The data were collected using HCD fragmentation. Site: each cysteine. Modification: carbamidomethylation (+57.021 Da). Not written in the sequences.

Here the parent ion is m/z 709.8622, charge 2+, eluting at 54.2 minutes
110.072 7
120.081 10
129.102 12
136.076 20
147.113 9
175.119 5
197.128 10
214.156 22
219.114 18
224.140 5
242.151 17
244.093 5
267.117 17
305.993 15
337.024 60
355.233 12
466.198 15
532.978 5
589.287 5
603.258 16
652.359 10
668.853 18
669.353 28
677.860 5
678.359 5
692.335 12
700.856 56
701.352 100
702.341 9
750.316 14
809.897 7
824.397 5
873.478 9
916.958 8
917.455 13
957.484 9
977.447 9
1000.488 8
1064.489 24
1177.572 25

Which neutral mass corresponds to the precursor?
Subtract 1.00728 from the m/z and multiply the result by 2: 1417.710 Da.

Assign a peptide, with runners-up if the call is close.
QLLSNLFHGM(ox)DK
How sure: 0.99

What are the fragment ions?
110.072	H immonium
120.081	F immonium
129.102	y1-18
147.113	y1
214.156	a2
224.140	b2-18
242.151	b2
355.233	b3
466.198	y4
589.287	y10^2
603.258	y5
652.359	b6-17
677.860	precursor-64^2
678.359	precursor-64^2 M+1
700.856	precursor-18^2
701.352	precursor-17^2
750.316	y6
977.447	y8
1000.488	y9-64
1064.489	y9
1177.572	y10

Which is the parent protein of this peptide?
Eukaryotic translation initiation factor 3 subunit M (EIF3M, Q7L2H7), residues 104 to 115.

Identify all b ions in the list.
b2 and b3.